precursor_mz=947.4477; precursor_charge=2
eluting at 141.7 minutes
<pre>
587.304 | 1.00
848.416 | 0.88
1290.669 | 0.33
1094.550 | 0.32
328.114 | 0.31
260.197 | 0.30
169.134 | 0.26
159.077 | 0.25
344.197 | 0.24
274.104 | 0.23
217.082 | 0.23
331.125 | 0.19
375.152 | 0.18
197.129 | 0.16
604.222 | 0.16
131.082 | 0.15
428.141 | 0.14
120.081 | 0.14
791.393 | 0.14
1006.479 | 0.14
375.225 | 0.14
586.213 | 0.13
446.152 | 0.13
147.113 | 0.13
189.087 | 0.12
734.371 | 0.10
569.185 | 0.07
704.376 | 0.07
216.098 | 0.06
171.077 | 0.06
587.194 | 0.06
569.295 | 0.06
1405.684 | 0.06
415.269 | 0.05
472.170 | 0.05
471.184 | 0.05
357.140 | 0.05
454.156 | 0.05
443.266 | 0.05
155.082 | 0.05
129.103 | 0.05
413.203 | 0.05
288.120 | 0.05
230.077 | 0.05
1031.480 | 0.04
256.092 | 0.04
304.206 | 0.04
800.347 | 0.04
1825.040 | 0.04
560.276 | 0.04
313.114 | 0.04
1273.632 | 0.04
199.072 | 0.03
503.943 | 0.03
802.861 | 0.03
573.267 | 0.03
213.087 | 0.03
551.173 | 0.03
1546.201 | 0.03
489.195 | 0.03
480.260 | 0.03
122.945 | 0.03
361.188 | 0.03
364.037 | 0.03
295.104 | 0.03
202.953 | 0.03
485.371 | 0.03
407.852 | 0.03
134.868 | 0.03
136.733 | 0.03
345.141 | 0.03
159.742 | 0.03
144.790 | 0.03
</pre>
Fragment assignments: [(120.081, "imm. F"), (129.103, "y1-H2O"), (131.082, "a2"), (147.113, "y1"), (159.077, "b2"), (169.134, "internal-PV-CO"), (189.087, "internal-DT-CO"), (197.129, "internal-PV"), (199.072, "internal-DT-H2O"), (213.087, "internal-DP"), (216.098, "internal-TN"), (217.082, "internal-DT"), (230.077, "internal-ND"), (256.092, "b3-H2O"), (260.197, "y2"), (274.104, "b3"), (288.120, "internal-ADT"), (313.114, "internal-DTN-H2O"), (328.114, "internal-PDD"), (331.125, "internal-DTN"), (344.197, "internal-PVF"), (357.140, "b4-H2O"), (361.188, "internal-FVGG"), (375.152, "b4"), (375.225, "y3"), (443.266, "internal-PVFV"), (446.152, "internal-DTND"), (471.184, "b5-H2O"), (472.170, "b5-NH3"), (489.195, "b5"), (569.295, "y5-H2O"), (586.213, "b6-H2O"), (587.194, "b6-NH3"), (587.304, "y5"), (604.222, "b6"), (734.371, "y6"), (791.393, "y7"), (800.347, "b8"), (848.416, "y8"), (1094.550, "y10"), (1290.669, "y12")]
Top candidate: SADTNDPVFVGGFPDDLK - 0.99
PTMs: none | Molecular formula: C84H124N20O30 | Calculated monoisotopic mass: 1892.8792 Da | Cleavages seen: 13 of 17 | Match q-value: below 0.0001 | Protein match: Laminin subunit alpha-2 (LAMA2, P24043) | Protein positions: 3057-3074 | Species: Homo sapiens | Observed mass: 1892.881 Da

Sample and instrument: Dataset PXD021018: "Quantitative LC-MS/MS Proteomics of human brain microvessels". The material is from Homo sapiens. The sample: material: brain microvessels; extract: tryptic peptides (FASP). The enzyme used for digestion was trypsin. The spectra come from Q Exactive HF, and fragmentation was by HCD.